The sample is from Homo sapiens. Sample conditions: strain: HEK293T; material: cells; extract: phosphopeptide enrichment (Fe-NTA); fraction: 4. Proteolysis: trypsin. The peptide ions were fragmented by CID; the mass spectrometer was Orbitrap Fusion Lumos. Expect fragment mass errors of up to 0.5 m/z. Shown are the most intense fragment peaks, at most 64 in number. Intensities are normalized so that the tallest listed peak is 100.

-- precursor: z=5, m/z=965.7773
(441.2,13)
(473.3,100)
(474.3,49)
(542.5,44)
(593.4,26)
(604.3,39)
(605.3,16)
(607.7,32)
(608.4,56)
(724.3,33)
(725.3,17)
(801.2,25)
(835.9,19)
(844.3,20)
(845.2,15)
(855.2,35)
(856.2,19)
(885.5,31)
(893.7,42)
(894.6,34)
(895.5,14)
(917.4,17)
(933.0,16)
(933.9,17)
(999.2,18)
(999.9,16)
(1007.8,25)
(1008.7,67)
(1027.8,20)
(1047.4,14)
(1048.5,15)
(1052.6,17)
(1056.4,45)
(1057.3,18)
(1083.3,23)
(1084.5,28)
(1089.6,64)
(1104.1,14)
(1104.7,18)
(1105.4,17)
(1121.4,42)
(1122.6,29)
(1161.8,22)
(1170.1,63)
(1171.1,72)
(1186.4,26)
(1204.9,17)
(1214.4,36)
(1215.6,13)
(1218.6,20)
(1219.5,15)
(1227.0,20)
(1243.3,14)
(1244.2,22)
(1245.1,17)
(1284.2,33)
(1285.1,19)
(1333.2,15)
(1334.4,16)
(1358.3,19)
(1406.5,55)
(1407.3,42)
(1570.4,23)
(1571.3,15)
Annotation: 473.3: y4, 604.3: y5 +M, 1243.3: y19 2+, 1406.5: y22 2+ +PEV, 593.4: b3 +[TMT6plex]-FSE, 724.3: b4 +M, 855.2: b5 +M, 1083.3: b7 +NN, 1214.4: b8 +M, 605.3: y5 isotope, 725.3: b4 isotope, 856.2: b5 isotope, 1215.6: b8 isotope
Leading candidate: [TMT6plex]-FSEMMNNMGGDEDVDLPEVDGADDDS[Phospho]QDS[Phospho]DDEK[TMT6plex]MPDLE
Estimated probability: 90%
Modifications: a TMT 6/10/11-plex tag on the N-terminus, phosphorylation on S26, phosphorylation on S29 and a TMT 6/10/11-plex tag on K33 | Formula: C183[13C]8H294N44[15N]2O87P2S4 | Mass error: -1.3 ppm | Intensity explained: 23% | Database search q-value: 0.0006 | Observed mass: 4823.850 Da | Residues whose order the peaks leave open: F1-E3, G9-L16, P17-V19, D20-K33, P35-E38